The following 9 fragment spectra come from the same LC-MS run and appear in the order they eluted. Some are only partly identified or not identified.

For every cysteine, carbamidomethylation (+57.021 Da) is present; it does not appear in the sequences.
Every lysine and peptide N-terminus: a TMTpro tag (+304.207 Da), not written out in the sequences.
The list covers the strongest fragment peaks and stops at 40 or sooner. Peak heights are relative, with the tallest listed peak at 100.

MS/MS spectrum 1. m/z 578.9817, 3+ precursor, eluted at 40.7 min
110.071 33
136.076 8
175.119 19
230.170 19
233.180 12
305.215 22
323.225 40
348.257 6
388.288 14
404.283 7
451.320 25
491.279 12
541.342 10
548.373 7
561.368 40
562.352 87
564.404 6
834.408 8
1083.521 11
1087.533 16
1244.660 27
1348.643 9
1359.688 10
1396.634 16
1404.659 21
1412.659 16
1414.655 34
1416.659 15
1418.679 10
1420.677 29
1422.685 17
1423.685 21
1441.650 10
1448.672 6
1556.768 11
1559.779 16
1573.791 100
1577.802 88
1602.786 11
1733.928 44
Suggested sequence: ADFS[Dehydrated]EEYKR - long shot / ADFSE[Dehydrated]EYKR - long shot / ADFSEE[Dehydrated]YKR - long shot
Fragment annotation under the best match:
110.071 33 unknown
136.076 8 imm(Y)
175.119 19 y(1)
230.170 19 unknown
233.180 12 unknown
305.215 22 tag ion
323.225 40 unknown
348.257 6 a(1)
388.288 14 unknown
404.283 7 unknown
451.320 25 unknown
491.279 12 b(2)
541.342 10 unknown
548.373 7 unknown
561.368 40 unknown
562.352 87 unknown
564.404 6 unknown
834.408 8 unknown
1083.521 11 unknown
1087.533 16 unknown
1244.660 27 y(7)
1348.643 9 unknown
1359.688 10 y(8)
1396.634 16 unknown
1404.659 21 unknown
1412.659 16 unknown
1414.655 34 unknown
1416.659 15 unknown
1418.679 10 unknown
1420.677 29 unknown
1422.685 17 unknown
1423.685 21 unknown
1441.650 10 unknown
1448.672 6 unknown
1556.768 11 unknown
1559.779 16 unknown
1573.791 100 unknown
1577.802 88 unknown
1602.786 11 unknown
1733.928 44 unknown

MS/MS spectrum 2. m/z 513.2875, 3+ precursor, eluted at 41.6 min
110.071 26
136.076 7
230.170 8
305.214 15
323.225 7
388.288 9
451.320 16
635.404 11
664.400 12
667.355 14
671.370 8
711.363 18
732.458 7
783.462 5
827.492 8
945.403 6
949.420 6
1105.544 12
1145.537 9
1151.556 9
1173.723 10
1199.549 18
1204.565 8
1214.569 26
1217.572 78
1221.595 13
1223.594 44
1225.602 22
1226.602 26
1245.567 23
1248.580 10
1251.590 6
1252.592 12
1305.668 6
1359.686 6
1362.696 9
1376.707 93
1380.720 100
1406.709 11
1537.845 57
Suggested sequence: unassigned

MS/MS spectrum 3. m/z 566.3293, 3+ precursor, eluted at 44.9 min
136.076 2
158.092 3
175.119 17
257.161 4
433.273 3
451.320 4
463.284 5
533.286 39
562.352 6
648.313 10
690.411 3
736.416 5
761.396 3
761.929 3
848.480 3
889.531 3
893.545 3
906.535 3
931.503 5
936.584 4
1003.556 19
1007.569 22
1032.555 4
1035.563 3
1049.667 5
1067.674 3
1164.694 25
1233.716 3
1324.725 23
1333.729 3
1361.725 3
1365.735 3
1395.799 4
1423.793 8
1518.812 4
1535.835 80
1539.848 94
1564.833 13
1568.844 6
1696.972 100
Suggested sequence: GTVQTGLDT[Dehydrated]SK - long shot / GTVQTGLDTS[Dehydrated]K - long shot / GTVQTGLD[Dehydrated]TSK - long shot
Fragment annotation under the best match:
136.076 2 unknown
158.092 3 unknown
175.119 17 unknown
257.161 4 unknown
433.273 3 unknown
451.320 4 y(1)
463.284 5 b(2)
533.286 39 unknown
562.352 6 b(3)
648.313 10 unknown
690.411 3 b(4)
736.416 5 y(4)
761.396 3 unknown
761.929 3 unknown
848.480 3 b(6)
889.531 3 unknown
893.545 3 unknown
906.535 3 unknown
931.503 5 unknown
936.584 4 unknown
1003.556 19 unknown
1007.569 22 y(7)
1032.555 4 unknown
1035.563 3 unknown
1049.667 5 unknown
1067.674 3 unknown
1164.694 25 unknown
1233.716 3 unknown
1324.725 23 unknown
1333.729 3 unknown
1361.725 3 unknown
1365.735 3 unknown
1395.799 4 unknown
1423.793 8 unknown
1518.812 4 unknown
1535.835 80 unknown
1539.848 94 unknown
1564.833 13 unknown
1568.844 6 unknown
1696.972 100 precursor

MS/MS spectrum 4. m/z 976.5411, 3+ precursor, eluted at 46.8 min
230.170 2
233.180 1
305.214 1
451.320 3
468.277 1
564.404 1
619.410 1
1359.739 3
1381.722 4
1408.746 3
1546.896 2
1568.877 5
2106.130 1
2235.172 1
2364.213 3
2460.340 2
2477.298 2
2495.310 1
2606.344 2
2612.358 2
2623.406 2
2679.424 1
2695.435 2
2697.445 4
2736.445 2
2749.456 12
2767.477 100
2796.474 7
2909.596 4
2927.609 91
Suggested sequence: YSQKEDKYEEEIK and a sodium ion in place of a proton (+21.982 Da), position not fixed by the fragments - toss-up
Fragment annotation:
230.170 2 unknown
233.180 1 unknown
305.214 1 tag ion
451.320 3 y(1)
468.277 1 b(1)
564.404 1 y(2)
619.410 1 unknown
1359.739 3 b(6)
1381.722 4 unknown
1408.746 3 unknown
1546.896 2 unknown
1568.877 5 y(7)
2106.130 1 b(9)
2235.172 1 b(10)
2364.213 3 b(11)
2460.340 2 y(12)
2477.298 2 b(12)
2495.310 1 unknown
2606.344 2 unknown
2612.358 2 unknown
2623.406 2 unknown
2679.424 1 unknown
2695.435 2 unknown
2697.445 4 unknown
2736.445 2 unknown
2749.456 12 unknown
2767.477 100 unknown
2796.474 7 unknown
2909.596 4 unknown
2927.609 91 precursor

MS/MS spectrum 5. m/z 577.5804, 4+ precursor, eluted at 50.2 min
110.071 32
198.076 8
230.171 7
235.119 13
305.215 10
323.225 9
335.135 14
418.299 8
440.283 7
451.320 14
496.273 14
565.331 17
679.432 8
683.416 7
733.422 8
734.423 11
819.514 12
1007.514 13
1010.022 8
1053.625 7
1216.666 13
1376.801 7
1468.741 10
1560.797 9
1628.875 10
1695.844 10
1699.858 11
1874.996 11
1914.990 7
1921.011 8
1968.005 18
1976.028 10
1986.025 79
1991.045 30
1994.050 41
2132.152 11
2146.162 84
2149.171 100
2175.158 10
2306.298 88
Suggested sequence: LATPEDKQDIDK with a sodium ion in place of a proton (+21.982 Da) (unlocalised) - toss-up
Fragment annotation:
110.071 32 unknown
198.076 8 unknown
230.171 7 unknown
235.119 13 unknown
305.215 10 tag ion
323.225 9 unknown
335.135 14 unknown
418.299 8 b(1)
440.283 7 unknown
451.320 14 y(1)
496.273 14 unknown
565.331 17 unknown
679.432 8 y(3)
683.416 7 unknown
733.422 8 unknown
734.423 11 unknown
819.514 12 unknown
1007.514 13 unknown
1010.022 8 unknown
1053.625 7 unknown
1216.666 13 unknown
1376.801 7 y(6)
1468.741 10 unknown
1560.797 9 unknown
1628.875 10 b(9)
1695.844 10 unknown
1699.858 11 unknown
1874.996 11 unknown
1914.990 7 unknown
1921.011 8 unknown
1968.005 18 unknown
1976.028 10 unknown
1986.025 79 unknown
1991.045 30 unknown
1994.050 41 unknown
2132.152 11 unknown
2146.162 84 unknown
2149.171 100 unknown
2175.158 10 unknown
2306.298 88 unknown

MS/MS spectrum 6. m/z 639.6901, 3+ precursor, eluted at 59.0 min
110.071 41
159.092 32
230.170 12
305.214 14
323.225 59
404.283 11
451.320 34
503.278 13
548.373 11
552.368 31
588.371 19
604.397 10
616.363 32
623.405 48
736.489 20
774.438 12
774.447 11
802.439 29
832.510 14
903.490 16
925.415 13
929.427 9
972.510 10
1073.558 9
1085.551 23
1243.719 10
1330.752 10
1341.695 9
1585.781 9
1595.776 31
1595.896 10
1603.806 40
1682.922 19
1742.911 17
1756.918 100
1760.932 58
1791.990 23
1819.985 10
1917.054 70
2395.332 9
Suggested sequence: VTVLDTNDNAPK and a sodium ion in place of a proton (+21.982 Da), position not fixed by the fragments - toss-up
Fragment annotation:
110.071 41 unknown
159.092 32 unknown
230.170 12 unknown
305.214 14 tag ion
323.225 59 unknown
404.283 11 b(1)
451.320 34 y(1)
503.278 13 unknown
548.373 11 y(2)
552.368 31 unknown
588.371 19 unknown
604.397 10 b(3)
616.363 32 unknown
623.405 48 unknown
736.489 20 unknown
774.438 12 unknown
774.447 11 unknown
802.439 29 unknown
832.510 14 b(5)
903.490 16 unknown
925.415 13 unknown
929.427 9 unknown
972.510 10 unknown
1073.558 9 unknown
1085.551 23 y(7)
1243.719 10 unknown
1330.752 10 unknown
1341.695 9 unknown
1585.781 9 unknown
1595.776 31 unknown
1595.896 10 unknown
1603.806 40 unknown
1682.922 19 unknown
1742.911 17 unknown
1756.918 100 unknown
1760.932 58 unknown
1791.990 23 unknown
1819.985 10 unknown
1917.054 70 precursor
2395.332 9 unknown

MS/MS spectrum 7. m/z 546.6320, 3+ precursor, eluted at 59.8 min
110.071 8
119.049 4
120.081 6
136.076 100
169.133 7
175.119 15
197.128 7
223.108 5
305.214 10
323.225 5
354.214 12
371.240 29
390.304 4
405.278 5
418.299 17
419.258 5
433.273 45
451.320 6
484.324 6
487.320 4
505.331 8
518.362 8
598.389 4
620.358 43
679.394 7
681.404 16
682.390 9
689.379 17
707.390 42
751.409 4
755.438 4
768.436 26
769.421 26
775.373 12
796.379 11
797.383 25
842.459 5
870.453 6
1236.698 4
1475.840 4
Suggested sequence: LSDSYSNT[Dehydrated]LPVR - toss-up / LSDSYS[Dehydrated]NTLPVR - long shot
Fragment annotation under the best match:
110.071 8 unknown
119.049 4 unknown
120.081 6 unknown
136.076 100 imm(Y)
169.133 7 int T[Dehydrated]L-CO
175.119 15 y(1)
197.128 7 int T[Dehydrated]L
223.108 5 unknown
305.214 10 tag ion
323.225 5 unknown
354.214 12 y(3)-NH3
371.240 29 y(3)
390.304 4 a(1)
405.278 5 unknown
418.299 17 b(1)
419.258 5 unknown
433.273 45 unknown
451.320 6 unknown
484.324 6 y(4)
487.320 4 b(2)-H2O
505.331 8 b(2)
518.362 8 unknown
598.389 4 unknown
620.358 43 b(3)
679.394 7 a(4)
681.404 16 y(6)
682.390 9 unknown
689.379 17 b(4)-H2O
707.390 42 b(4)
751.409 4 y(7)-NH3
755.438 4 unknown
768.436 26 y(7)
769.421 26 unknown
775.373 12 unknown
796.379 11 unknown
797.383 25 unknown
842.459 5 a(5)
870.453 6 b(5)
1236.698 4 unknown
1475.840 4 unknown

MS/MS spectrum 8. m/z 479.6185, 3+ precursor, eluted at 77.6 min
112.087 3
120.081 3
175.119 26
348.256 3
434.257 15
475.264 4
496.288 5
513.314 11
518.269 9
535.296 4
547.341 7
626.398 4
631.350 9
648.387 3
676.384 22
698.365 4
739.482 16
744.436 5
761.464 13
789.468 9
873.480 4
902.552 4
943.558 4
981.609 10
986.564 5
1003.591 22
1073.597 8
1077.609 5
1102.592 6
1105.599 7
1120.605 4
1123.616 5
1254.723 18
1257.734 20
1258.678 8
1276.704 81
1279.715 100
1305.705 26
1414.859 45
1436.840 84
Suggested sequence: unassigned

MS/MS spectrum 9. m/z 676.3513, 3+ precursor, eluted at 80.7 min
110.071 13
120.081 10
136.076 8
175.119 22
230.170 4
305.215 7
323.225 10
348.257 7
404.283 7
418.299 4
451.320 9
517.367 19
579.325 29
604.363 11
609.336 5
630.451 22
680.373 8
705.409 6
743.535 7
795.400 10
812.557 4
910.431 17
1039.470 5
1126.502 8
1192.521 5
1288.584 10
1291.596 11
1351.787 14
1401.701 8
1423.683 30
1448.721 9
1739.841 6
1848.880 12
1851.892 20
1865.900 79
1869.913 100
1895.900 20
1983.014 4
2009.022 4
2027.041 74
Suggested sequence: AIDTIYQTTDFSGIR plus a sodium ion in place of a proton (+21.982 Da), site not determined - toss-up
Fragment annotation:
110.071 13 unknown
120.081 10 imm(F)
136.076 8 imm(Y)
175.119 22 y(1)
230.170 4 unknown
305.215 7 tag ion
323.225 10 unknown
348.257 7 a(1)
404.283 7 unknown
418.299 4 unknown
451.320 9 unknown
517.367 19 unknown
579.325 29 y(5)
604.363 11 b(3)
609.336 5 unknown
630.451 22 unknown
680.373 8 unknown
705.409 6 b(4)
743.535 7 unknown
795.400 10 unknown
812.557 4 unknown
910.431 17 unknown
1039.470 5 unknown
1126.502 8 unknown
1192.521 5 y(10)-NH3
1288.584 10 unknown
1291.596 11 unknown
1351.787 14 unknown
1401.701 8 unknown
1423.683 30 y(12)
1448.721 9 b(10)
1739.841 6 b(13)
1848.880 12 unknown
1851.892 20 unknown
1865.900 79 unknown
1869.913 100 unknown
1895.900 20 unknown
1983.014 4 unknown
2009.022 4 unknown
2027.041 74 precursor

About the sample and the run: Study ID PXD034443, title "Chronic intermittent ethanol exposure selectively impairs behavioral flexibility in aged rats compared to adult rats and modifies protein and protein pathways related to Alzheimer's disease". The sample was obtained from Rattus norvegicus. Experimental condition: material: hippocampus; time: aged (70 weeks old at start); tmt mix: ethanol gavage and water gavage rats; fraction: 2. enzyme=trypsin. The measurements were made on Q Exactive HF.